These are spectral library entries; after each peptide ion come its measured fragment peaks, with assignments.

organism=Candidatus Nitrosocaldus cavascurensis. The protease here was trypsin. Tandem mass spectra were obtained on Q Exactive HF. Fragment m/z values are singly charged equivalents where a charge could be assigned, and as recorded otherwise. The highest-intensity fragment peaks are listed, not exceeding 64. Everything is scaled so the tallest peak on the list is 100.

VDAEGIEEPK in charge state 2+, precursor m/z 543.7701
84.04   5 = imm(E-H2O)
84.08   9 = imm(K-NH3)
86.10   25 = imm(L/I)
88.04   5 = imm(D)
100.11   8
101.07   7
102.06   5 = imm(E)
110.07   6
120.08   8
129.10   18 = y1-H2O
130.09   6 = y1-NH3
136.08   4
143.12   10 = int. GI-CO
147.11   14 = y1
158.96   10
159.08   5 = int. DA-CO
169.10   28
171.08   4
171.11   6 = int. GI
173.09   12 = int. AE-CO
175.12   10
187.07   15 = int. DA
187.11   50 = a2
201.09   18 = int. AE
210.20   7
215.10   100 = b2
226.15   11 = y2-H2O
240.13   5
244.17   80 = y2
258.11   5 = int. AEG
258.14   5 = a3
259.09   5 = int. EE
268.13   4 = b3-H2O
286.14   28 = b3
300.15   4 = int. EGI
316.11   6 = int. DAE
343.20   4
355.20   21 = y3-H2O
369.18   6
373.14   7 = int. DAEG
373.21   11 = y3
387.19   3 = a4
411.19   4
415.18   4 = b4
429.20   6 = int. EGIE
484.24   6 = y4-H2O
486.22   6
502.25   24 = y4
506.24   4
615.33   11 = y5
629.28   5
643.27   9
672.36   98 = y6
678.34   4
742.34   6
744.31   5
783.39   8 = y7-H2O
801.40   31 = y7
872.44   94 = y8
969.45   6 = y9-H2O
987.46   70 = y9
1041.49   4
1085.47   6
1085.64   16
Reliability: 99%

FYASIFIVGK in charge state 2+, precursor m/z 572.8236
84.04   2
84.08   5 = imm(K-NH3)
86.10   24 = imm(L/I)
120.08   92 = imm(F)
121.12   2
129.10   7 = y1-H2O
136.08   64 = imm(Y)
147.11   6 = y1
158.96   15
159.08   2 = int. AS
164.92   3
164.93   3
175.12   2
183.11   2
185.09   3
186.12   2 = y2-H2O
187.46   2
199.18   5
203.10   3
204.13   17 = y2
207.11   4 = int. YA-CO
210.00   6
210.02   4
235.11   7 = int. YA
254.15   6 = int. ASI-H2O
260.20   2
261.16   5 = int. IF
272.16   6 = int. ASI
283.14   100 = a2
283.16   4
300.90   3
300.92   13
303.20   21 = y3
304.89   3
311.14   24 = b2
330.18   3 = int. SIF-H2O
348.19   8 = int. SIF
374.24   2 = int. IFI
376.90   2
382.17   2 = b3
382.87   2
391.23   5
415.23   7
416.28   8 = y4
419.23   12 = int. ASIF
433.28   3
436.90   2
451.20   2 = b4-H2O
461.27   5 = int. SIFI
489.12   2
514.24   9
514.30   5
528.32   3
532.31   8
542.33   2
563.35   15 = y5
613.37   3
631.38   3
676.44   3 = y6
690.84   2
763.47   21 = y7
816.50   3 = y8-H2O
834.51   47 = y8
997.57   9 = y9
Reliability: 99%

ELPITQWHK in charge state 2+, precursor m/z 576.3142
84.08   6 = imm(K-NH3)
86.10   12 = imm(L/I)
91.06   3
104.05   6
110.07   4 = imm(H)
120.08   3
128.11   2
129.10   8 = y1-H2O
130.09   5 = y1-NH3
147.11   10 = y1
167.06   4
173.13   9
183.11   2
183.15   32 = int. LP-CO
197.13   9
201.12   6
202.08   2
211.14   12 = int. LP
215.14   41 = a2
221.08   3
225.12   3 = b2-H2O
239.09   10
243.13   7 = b2
266.16   4 = y2-H2O
284.17   8 = y2
285.01   7
294.18   4
299.06   9
312.19   2 = a3
324.15   2 = int. WH
355.07   36
361.24   4
415.04   3
418.99   3
440.25   2 = int. PITQ
470.25   7 = y3
553.25   3 = int. TQWH
561.36   4
571.26   2
598.31   3 = y4
626.33   3 = int. PITQW
681.34   6 = y5-H2O
690.42   5
699.36   43 = y5
729.31   2
735.39   5
739.33   4
758.41   2
763.39   7 = int. PITQWH
781.40   5
802.46   2
812.44   12 = y6
818.48   3
819.48   4
891.48   14 = y7-H2O
909.49   100 = y7
949.46   6
950.53   8
1051.57   4
1134.55   5
1150.63   10
1152.40   2
1152.56   14
1222.58   2
Reliability: 99%

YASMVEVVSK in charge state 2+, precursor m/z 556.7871
84.04   3 = imm(E-H2O)
84.08   8 = imm(K-NH3)
86.10   10
119.08   7
120.08   4
129.10   12 = y1-H2O
130.09   4 = y1-NH3
136.08   93 = imm(Y)
143.08   4
147.11   10 = y1
151.08   3
173.13   11
175.12   5
187.11   9 = int. VS
191.08   5 = int. SM-CO
201.12   4 = int. VE-CO
207.11   67 = a2
216.13   3 = y2-H2O
219.08   5 = int. SM
229.12   5 = int. VE
234.14   17 = y2
235.11   30 = b2
244.17   18
249.12   4
267.14   6
304.13   6 = b3-H2O
316.15   4
318.15   3 = int. SMV
322.14   10 = b3
328.19   6 = int. VEV
333.21   13 = y3
365.14   13
390.21   4
406.14   6
432.28   10 = y4
444.28   5
447.19   11 = int. SMVE
459.23   3 = int. MVEV
503.29   14
528.25   6
546.26   10
546.73   3
561.32   13 = y5
660.39   22 = y6
689.39   10
730.30   8
748.31   3
791.43   9 = y7
828.30   3
871.47   9
878.47   46 = y8
914.51   4
949.50   12 = y9
984.35   6
1057.41   8
1072.45   12
1074.51   9
1075.42   32
1090.47   23
1093.53   3
1094.44   59
1112.45   100
1325.74   6
1440.77   11
Reliability: 99%

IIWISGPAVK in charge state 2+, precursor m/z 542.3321
84.08   8 = imm(K-NH3)
86.10   100 = imm(L/I)
87.06   3
88.04   3
110.07   3
120.08   12
129.10   8 = y1-H2O
130.07   3
130.09   6 = y1-NH3
131.12   5
136.08   3
141.10   4
144.07   5
146.10   4
147.11   9 = y1
158.09   4
158.96   2
159.08   3
159.09   49 = imm(W)
170.06   5
175.12   5
183.15   6
185.16   2
186.09   3
186.12   3
187.09   3
189.09   5
199.18   80 = a2
204.13   6
217.08   2
227.18   21 = b2
242.15   5
246.18   4 = y2
255.15   4
272.18   25 = int. IW-CO
275.14   13
283.14   3
285.16   3
297.19   2
300.17   9 = int. IW
303.13   3
313.15   5 = int. SGPA
315.17   3
368.23   3
384.22   4
394.21   3
412.22   10
413.25   8 = b3
414.27   7 = y4
417.18   3
460.70   2
471.29   17 = y5
496.24   3
558.32   69 = y6
567.28   5
588.33   3
598.30   2
671.41   42 = y7
711.38   4
772.46   2
840.46   16 = y8-NH3
843.49   8
857.49   86 = y8
970.57   4 = y9
Reliability: 99%

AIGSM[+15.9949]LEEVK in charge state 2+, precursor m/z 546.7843
84.08   11 = imm(K-NH3)
86.10   100 = imm(L/I)
101.07   3
110.07   5
112.09   3
120.08   4
129.10   17 = y1-H2O
130.09   6 = y1-NH3
136.08   6
147.11   13 = y1
155.12   7
157.13   50 = a2
158.96   5
171.08   3
173.13   14
175.12   10
183.11   10
185.13   10 = b2
187.14   3
189.09   6
195.09   4
199.07   3
199.18   61
201.12   7
217.08   3
227.18   17
232.14   9
240.13   3
246.18   8 = y2
296.20   9
298.14   3
314.21   8
422.69   3
428.25   10
516.32   4
536.21   3
557.37   7
581.23   6
604.27   13
617.35   3 = y5
668.27   28
677.36   3
717.35   4
758.44   4
763.36   3
764.38   3 = y6
781.35   7
804.38   40
828.40   3
844.44   21 = y8-CH4SO
850.38   3
855.49   4
868.38   50
908.44   29 = y8
912.51   6
958.43   3
1009.40   3
1027.42   11
1075.55   4
1093.56   79
1174.52   9
1257.55   7
1321.55   7
1356.62   4
Reliability: 99%